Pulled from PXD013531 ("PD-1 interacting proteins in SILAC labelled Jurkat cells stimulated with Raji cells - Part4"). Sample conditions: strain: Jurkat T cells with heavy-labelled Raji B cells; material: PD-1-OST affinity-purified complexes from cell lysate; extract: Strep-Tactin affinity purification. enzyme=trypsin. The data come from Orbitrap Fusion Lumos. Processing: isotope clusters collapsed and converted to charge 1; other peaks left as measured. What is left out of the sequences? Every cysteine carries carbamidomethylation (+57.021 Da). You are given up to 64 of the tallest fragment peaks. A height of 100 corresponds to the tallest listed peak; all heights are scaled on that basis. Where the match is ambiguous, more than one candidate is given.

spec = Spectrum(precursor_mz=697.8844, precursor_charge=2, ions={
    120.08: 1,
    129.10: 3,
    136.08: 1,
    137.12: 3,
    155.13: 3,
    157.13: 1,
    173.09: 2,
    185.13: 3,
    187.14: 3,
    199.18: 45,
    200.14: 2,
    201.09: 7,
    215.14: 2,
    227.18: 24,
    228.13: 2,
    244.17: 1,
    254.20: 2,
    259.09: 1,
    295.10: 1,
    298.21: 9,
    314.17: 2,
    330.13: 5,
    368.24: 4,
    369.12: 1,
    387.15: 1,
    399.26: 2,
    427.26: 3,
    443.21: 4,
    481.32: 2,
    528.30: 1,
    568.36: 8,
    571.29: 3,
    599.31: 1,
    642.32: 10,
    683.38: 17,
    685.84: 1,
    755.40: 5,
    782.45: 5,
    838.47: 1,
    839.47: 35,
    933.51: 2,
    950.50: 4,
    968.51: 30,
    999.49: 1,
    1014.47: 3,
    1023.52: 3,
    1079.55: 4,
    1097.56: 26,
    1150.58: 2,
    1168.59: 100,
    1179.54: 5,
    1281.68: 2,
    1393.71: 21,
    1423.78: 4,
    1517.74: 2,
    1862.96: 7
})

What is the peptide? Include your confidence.
LIAEEGVDSLNVK[Label:13C(6)15N(2)]
Confidence in the match: secure

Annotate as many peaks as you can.
ion	m/z
y1	155.13
y2	254.20
y3	368.24
y4	481.32
y5	568.36
y6	683.38
y7	782.45
y8	839.47
y9	968.51
y10	1097.56
y11	1168.59
y12	1281.68
b2	227.18
b3	298.21
b4	427.26
y1-H2O	137.12
y9-H2O	950.50
y10-H2O	1079.55
y11-H2O	1150.58
a2	199.18
a4	399.26
internal IA-CO	157.13
internal AE-CO	173.09
internal IA	185.13
internal LN-CO	200.14
internal AE	201.09
internal LN	228.13
internal EE	259.09
internal IAE	314.17
internal AEE	330.13
internal AEEG	387.15
internal IAEE	443.21

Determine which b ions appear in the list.
b2, b3 and b4.

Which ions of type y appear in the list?
y1, y2, y3, y4, y5, y6, y7, y8, y9, y10, y11 and y12.